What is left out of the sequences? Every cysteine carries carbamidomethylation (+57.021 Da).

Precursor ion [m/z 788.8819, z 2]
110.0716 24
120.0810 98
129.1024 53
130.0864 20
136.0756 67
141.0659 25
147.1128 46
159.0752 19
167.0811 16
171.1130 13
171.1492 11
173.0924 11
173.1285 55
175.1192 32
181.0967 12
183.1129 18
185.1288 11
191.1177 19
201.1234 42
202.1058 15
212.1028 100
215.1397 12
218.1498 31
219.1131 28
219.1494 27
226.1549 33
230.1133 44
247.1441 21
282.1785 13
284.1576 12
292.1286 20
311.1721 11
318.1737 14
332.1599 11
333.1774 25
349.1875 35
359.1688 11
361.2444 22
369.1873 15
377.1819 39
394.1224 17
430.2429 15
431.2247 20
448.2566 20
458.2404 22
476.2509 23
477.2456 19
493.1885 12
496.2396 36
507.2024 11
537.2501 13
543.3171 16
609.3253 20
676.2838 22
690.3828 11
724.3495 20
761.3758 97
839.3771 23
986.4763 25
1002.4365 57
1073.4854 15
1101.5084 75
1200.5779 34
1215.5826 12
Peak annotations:
147.1128 y1
218.1498 y2
333.1774 y3
496.2396 y4
609.3253 y5
724.3495 y6
839.3771 y7
1002.4365 y8
1101.5084 y9
1200.5779 y10
159.0752 b2
230.1133 b3
377.1819 b4
476.2509 b5
129.1024 y1-H2O
130.0864 y1-NH3
201.1234 y2-NH3
141.0659 b2-H2O
212.1028 b3-H2O
359.1688 b4-H2O
458.2404 b5-H2O
349.1875 a4
448.2566 a5
173.0924 internal TA
191.1177 internal AF-CO
219.1131 internal AF
219.1494 internal FV-CO
247.1441 internal FV
394.1224 internal YDD
120.0810 imm. F
136.0756 imm. Y
Candidates, best first:
1. GTAFVVYDDIYDAK, probability 99%
Mods: none
Share of listed intensity explained: 63%
Bond coverage: 12 of 13
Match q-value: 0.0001
From protein: RRM domain-containing protein (Esi_0042_0051, D7G0W6)
Measured neutral mass: 1575.749 Da

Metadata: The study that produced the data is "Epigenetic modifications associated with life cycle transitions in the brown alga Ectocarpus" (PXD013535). This sample is of Ectocarpus siliculosus origin. The sample: strain: Ec32; material: histones from isolated nuclei; extract: acid-extracted histones, SDS-PAGE gel band, protease digest. Proteins were digested with trypsin. Instrument = Q Exactive HF-X; fragmentation = HCD.